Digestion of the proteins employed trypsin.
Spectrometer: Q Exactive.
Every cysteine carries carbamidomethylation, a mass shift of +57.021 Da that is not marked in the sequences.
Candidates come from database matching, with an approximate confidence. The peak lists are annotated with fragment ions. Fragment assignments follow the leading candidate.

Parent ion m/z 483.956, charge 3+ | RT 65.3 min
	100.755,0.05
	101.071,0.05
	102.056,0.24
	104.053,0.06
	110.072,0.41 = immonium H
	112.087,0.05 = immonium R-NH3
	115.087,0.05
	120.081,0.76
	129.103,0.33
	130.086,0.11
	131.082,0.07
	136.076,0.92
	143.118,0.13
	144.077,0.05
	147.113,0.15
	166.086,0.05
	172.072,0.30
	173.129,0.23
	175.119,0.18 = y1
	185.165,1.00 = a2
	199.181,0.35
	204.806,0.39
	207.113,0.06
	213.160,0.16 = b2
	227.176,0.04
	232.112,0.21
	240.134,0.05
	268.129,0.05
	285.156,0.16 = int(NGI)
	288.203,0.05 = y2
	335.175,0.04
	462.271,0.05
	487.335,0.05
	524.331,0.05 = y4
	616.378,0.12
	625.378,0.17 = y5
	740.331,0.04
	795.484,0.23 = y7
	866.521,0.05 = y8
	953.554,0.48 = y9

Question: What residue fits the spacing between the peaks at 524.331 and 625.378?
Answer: Spacing 101.047 -> threonine (T), residue mass 101.048.

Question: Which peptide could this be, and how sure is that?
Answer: LVNGISAGLTHVIR (99%)

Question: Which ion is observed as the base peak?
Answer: The m/z 185.165 peak is a2, meaning the first 2 residues (LV), charge 1+, minus CO.

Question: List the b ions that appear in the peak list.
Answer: b2.

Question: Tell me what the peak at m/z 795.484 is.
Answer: m/z 795.484: y7, the last 7 residues (GLTHVIR), charge 1+.